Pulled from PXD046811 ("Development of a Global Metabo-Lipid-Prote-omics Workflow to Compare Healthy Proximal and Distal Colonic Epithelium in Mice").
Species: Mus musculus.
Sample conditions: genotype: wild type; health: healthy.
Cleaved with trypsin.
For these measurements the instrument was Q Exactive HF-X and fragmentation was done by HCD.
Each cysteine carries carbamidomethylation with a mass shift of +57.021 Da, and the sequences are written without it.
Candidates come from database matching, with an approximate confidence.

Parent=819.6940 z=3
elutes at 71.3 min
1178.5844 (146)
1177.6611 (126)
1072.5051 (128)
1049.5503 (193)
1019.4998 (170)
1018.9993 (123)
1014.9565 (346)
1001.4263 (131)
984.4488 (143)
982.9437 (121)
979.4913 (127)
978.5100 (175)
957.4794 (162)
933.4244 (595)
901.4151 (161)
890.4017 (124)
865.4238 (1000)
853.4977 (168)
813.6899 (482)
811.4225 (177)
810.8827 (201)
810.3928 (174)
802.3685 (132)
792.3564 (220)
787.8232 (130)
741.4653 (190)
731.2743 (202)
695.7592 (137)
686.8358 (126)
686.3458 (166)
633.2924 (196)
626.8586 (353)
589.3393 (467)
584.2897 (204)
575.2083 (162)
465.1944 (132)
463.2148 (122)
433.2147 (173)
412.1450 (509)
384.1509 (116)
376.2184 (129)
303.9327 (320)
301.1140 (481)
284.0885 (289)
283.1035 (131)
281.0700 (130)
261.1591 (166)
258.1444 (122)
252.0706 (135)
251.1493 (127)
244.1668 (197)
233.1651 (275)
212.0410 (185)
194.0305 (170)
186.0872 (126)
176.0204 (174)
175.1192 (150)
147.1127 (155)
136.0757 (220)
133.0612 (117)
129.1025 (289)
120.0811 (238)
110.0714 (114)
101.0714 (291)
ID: QGDQYSCM[Oxidation]VGHEALPMNFTQK, 0.99
PTMs: oxidation on M8 | Elemental formula: C103H157N29O35S3 | Precursor error: +1.7 ppm | Backbone bonds with an ion: 11 of 20 | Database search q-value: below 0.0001
Annotated peaks:
1178.5844 (146) = y10
1177.6611 (126) = ?
1072.5051 (128) = ?
1049.5503 (193) = y9
1019.4998 (170) = ?
1018.9993 (123) = ?
1014.9565 (346) = y17^2+
1001.4263 (131) = ?
984.4488 (143) = ?
982.9437 (121) = ?
979.4913 (127) = ?
978.5100 (175) = y8
957.4794 (162) = ?
933.4244 (595) = y16^2+
901.4151 (161) = y16-CH4SO^2+
890.4017 (124) = ?
865.4238 (1000) = y7
853.4977 (168) = ?
813.6899 (482) = parent-H2O^3+
811.4225 (177) = ?
810.8827 (201) = ?
810.3928 (174) = ?
802.3685 (132) = ?
792.3564 (220) = ?
787.8232 (130) = b14-H2O^2+
741.4653 (190) = ?
731.2743 (202) = b13-H2O^2+
695.7592 (137) = b12-H2O^2+
686.8358 (126) = y12^2+
686.3458 (166) = ?
633.2924 (196) = ?
626.8586 (353) = ?
589.3393 (467) = ?
584.2897 (204) = ?
575.2083 (162) = b5-NH3
465.1944 (132) = ?
463.2148 (122) = ?
433.2147 (173) = y7^2+
412.1450 (509) = b4-NH3
384.1509 (116) = ?
376.2184 (129) = y3
303.9327 (320) = ?
301.1140 (481) = b3
284.0885 (289) = b3-NH3
283.1035 (131) = b3-H2O
281.0700 (130) = ?
261.1591 (166) = ?
258.1444 (122) = y2-NH3
252.0706 (135) = ?
251.1493 (127) = ?
244.1668 (197) = ?
233.1651 (275) = ?
212.0410 (185) = ?
194.0305 (170) = ?
186.0872 (126) = b2
176.0204 (174) = ?
175.1192 (150) = ?
147.1127 (155) = y1
136.0757 (220) = Y immonium
133.0612 (117) = ?
129.1025 (289) = y1-H2O
120.0811 (238) = F immonium
110.0714 (114) = H immonium
101.0714 (291) = a1